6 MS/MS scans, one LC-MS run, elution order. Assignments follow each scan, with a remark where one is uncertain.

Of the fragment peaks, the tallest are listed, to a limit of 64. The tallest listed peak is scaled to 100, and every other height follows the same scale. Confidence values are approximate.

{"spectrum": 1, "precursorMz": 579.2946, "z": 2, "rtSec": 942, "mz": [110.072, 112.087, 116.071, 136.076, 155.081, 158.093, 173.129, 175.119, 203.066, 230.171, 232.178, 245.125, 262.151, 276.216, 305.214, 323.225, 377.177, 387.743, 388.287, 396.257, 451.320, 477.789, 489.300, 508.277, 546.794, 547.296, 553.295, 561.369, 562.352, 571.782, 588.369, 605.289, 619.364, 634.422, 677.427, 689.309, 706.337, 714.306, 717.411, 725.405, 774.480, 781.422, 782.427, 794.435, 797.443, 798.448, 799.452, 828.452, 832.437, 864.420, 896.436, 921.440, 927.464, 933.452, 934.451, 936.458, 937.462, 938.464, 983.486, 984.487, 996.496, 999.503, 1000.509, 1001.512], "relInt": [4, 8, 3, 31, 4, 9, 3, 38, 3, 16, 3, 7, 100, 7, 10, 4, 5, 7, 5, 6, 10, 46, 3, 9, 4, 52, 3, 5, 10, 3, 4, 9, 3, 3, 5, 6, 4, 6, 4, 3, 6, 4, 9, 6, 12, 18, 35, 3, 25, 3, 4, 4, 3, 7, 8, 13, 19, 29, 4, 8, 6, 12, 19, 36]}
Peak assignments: Imm-R-17 at 112.087, y1-17 at 158.093, y1 at 175.119, y2-17 at 245.125, y2 at 262.151, whole tag at 305.214, y3 at 377.177, b2-64 at 489.300, parent-64^2 at 547.296, b2 at 553.295, b3-64 at 588.369, y5 at 605.289, y6-17 at 689.309, y6 at 706.337, b4-64 at 717.411, b5-64 at 832.437, b5 at 896.436
Putative peptide: [TMTpro]-M[Oxidation]TVEDSR, likely; or [TMTpro]-M[Oxidation]ETVDSR, unlikely

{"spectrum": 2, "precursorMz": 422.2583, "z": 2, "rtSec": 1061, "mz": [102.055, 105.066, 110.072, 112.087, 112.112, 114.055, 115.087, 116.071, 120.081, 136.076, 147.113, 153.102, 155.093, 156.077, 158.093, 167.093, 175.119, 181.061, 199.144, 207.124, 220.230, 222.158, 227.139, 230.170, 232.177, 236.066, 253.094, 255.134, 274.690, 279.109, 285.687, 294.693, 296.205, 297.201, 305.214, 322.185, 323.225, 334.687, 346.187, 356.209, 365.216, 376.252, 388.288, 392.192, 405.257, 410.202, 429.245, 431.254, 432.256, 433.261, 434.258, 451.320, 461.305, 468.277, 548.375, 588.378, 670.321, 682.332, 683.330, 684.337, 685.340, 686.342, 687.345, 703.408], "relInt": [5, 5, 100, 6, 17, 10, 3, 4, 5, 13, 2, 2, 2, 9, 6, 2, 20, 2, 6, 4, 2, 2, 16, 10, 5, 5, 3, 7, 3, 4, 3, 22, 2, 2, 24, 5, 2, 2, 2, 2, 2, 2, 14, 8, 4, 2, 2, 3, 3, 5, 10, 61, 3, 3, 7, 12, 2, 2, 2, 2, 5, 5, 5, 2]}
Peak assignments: nothing assigned
Putative peptide: unidentified

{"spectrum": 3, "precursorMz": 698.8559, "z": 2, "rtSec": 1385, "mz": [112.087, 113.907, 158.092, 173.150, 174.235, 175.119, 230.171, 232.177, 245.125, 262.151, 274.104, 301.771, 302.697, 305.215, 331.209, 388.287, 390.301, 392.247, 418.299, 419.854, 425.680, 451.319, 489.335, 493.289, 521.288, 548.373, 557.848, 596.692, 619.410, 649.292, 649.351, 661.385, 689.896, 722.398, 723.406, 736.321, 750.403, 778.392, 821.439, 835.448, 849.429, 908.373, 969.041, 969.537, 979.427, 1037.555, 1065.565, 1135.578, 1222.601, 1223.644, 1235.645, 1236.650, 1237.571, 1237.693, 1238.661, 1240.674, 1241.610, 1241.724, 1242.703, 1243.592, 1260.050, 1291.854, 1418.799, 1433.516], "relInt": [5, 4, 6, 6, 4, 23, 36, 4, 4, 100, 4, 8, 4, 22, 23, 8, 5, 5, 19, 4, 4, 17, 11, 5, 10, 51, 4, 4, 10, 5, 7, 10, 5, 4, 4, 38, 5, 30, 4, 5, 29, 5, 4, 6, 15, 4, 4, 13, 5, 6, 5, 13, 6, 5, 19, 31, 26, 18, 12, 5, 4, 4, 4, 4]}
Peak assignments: Imm-R-17 at 112.087, y1-17 at 158.092, y1 at 175.119, y2-17 at 245.125, y2 at 262.151, whole tag at 305.215, a1 at 390.301, b1 at 418.299, b2 at 489.335, y7 at 649.292, b4 at 661.385, y8 at 736.321, b6 at 835.448, y10 at 908.373, b11 at 1222.601
Putative peptide: [TMTpro]-LAGDSSGAGDSR, probable
Monoisotopic mass: 1395.6915 Da | Mass error: +4.1 ppm | Backbone bonds with an ion: 7 of 11 | Residues the ladder does not order: G3-D4, G7-D10

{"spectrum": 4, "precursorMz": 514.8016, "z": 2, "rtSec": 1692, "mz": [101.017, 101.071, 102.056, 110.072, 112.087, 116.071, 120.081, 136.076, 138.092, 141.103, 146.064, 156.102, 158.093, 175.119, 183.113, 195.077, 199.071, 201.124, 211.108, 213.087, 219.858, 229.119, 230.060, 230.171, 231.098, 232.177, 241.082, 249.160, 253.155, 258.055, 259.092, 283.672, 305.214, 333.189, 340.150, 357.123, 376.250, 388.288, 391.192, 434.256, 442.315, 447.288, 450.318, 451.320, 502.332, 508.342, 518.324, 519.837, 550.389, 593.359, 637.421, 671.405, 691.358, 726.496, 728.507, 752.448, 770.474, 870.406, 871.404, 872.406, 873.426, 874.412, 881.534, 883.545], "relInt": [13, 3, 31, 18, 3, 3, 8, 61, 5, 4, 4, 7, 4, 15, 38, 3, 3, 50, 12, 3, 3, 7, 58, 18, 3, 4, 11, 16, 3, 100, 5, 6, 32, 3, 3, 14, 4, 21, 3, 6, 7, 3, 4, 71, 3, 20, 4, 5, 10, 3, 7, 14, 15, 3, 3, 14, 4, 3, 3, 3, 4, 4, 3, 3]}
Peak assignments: nothing assigned
Putative peptide: not identified

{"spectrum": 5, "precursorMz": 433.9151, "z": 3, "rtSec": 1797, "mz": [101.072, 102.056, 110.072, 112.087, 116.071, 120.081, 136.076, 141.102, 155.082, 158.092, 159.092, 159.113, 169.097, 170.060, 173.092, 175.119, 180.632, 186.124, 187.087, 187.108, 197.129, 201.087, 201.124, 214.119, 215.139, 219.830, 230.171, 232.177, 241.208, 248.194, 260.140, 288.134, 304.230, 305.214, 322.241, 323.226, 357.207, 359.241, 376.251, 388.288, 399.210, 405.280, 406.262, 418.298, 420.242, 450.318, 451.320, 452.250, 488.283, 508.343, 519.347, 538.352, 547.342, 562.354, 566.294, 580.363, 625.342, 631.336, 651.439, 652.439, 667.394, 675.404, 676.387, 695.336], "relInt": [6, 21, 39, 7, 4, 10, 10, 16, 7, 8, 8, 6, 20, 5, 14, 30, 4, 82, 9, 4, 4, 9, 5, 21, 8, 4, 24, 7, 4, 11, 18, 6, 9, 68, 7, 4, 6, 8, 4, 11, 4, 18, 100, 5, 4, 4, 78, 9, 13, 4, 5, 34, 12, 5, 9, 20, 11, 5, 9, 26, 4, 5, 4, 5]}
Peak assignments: Imm-Q at 101.072, Imm-E at 102.056, Imm-H at 110.072, Imm-R-17 at 112.087, y1-17 at 158.092, y1 at 175.119, whole tag at 305.214, y3 at 359.241, a1 at 406.262, y4 at 488.283, a2 at 519.347, b2 at 547.342, y5 at 625.342, b3 at 675.404
Putative peptide: [TMTpro]-ELQHEIAR, possible

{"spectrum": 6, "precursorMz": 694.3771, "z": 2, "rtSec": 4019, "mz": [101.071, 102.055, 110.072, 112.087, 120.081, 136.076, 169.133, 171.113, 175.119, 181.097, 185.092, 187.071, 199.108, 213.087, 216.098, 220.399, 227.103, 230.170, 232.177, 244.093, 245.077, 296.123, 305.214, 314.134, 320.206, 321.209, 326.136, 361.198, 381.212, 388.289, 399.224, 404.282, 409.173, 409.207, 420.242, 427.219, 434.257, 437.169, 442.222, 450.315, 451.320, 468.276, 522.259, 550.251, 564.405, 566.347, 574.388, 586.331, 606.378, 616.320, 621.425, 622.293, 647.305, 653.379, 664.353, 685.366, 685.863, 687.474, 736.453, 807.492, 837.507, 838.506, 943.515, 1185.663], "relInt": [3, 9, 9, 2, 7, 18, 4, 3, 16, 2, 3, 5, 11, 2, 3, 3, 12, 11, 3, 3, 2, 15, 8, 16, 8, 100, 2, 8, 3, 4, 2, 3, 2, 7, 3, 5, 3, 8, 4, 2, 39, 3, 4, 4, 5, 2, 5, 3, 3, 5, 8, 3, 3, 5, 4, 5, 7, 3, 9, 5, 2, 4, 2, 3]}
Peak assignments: nothing assigned
Putative peptide: no peptide assigned

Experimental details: The sample was prepared from Arabidopsis thaliana. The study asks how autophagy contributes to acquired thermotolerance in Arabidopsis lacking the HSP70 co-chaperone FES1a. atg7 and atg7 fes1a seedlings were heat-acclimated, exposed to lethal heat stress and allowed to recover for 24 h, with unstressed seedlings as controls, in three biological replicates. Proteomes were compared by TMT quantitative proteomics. Sample details: material: seedlings; medium: MS solid medium. Digestion was done with trypsin. Precursors were fragmented using HCD; instrument: Q Exactive HF.